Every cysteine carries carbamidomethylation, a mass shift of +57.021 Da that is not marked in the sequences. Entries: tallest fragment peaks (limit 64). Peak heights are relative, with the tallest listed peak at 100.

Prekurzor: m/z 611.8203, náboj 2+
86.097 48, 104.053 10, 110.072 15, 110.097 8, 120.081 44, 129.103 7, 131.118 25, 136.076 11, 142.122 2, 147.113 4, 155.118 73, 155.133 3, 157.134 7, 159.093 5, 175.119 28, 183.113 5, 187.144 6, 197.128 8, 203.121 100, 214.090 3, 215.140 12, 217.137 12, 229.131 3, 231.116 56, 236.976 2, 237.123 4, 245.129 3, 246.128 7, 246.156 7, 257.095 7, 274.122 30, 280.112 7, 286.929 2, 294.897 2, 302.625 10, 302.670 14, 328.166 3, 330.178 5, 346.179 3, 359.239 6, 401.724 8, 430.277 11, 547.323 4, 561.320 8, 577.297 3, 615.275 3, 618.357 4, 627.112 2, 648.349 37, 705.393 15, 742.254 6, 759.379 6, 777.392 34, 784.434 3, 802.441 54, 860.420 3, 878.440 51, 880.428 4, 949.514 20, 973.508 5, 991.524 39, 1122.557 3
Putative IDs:
1. VMLTESMAIAR as its M+1 isotope, probability 90%
Mods: none; Chemical formula: C51H92N14O16S2; Bond coverage: 10 of 10; Measured neutral mass: 1221.626 Da (M+1 peak)
Peak labels: 203.12 [a2], 231.12 [b2], 878.44 [y8], 86.10 [L/I immonium], 991.52 [y9], 648.35 [y6], 777.39 [y7], 175.12 [y1], 215.14 [int LT], 430.28 [y4], 104.05 [M immonium], 197.13 [int LT-18], 561.32 [y5], 246.16 [y2], 187.14 [int LT-28], 359.24 [y3], 759.38 [y7-18], 973.51 [y9-18], 1122.56 [y10], 229.13 [y2-17], 346.18 [int MLT]
Probable co-eluting peptide: LCFPSAASTIR (2+), giving 274.12 [b2], 547.32 [y5], 618.36 [y6], 705.39 [y7], 802.44 [y8], 949.51 [y9]

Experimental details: Source species: Echinococcus multilocularis. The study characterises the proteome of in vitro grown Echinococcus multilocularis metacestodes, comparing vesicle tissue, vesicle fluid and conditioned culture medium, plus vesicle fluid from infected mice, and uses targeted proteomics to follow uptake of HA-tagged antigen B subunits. Proteins were proteolysed with trypsin. Fragmentation was carried out by HCD.